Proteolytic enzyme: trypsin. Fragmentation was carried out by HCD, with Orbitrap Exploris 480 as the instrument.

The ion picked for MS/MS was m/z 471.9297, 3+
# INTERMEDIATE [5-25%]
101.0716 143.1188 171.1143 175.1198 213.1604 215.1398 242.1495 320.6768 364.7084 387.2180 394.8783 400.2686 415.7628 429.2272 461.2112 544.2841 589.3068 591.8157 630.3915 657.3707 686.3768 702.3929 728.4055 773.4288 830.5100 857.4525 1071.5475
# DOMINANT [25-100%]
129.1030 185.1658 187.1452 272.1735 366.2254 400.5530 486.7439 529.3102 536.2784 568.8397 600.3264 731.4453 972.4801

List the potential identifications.
1. TLKVN[Deamidated]EAQEKPR - secure

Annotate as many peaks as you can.
101.07 imm. Q | 175.12 y1 | 187.15 a2 | 215.14 b2 | 272.17 y2 | 320.68 y5-NH3++ | 364.71 y6++ | 400.27 y3 | 400.55 y10+++ | 429.23 y7++ | 486.74 y8++ | 529.31 y4 | 536.28 y9++ | 591.82 y10-NH3++ | 600.33 y10++ | 657.37 y5 | 686.38 b6 | 728.41 y6 | 857.45 y7 | 972.48 y8 | 1071.55 y9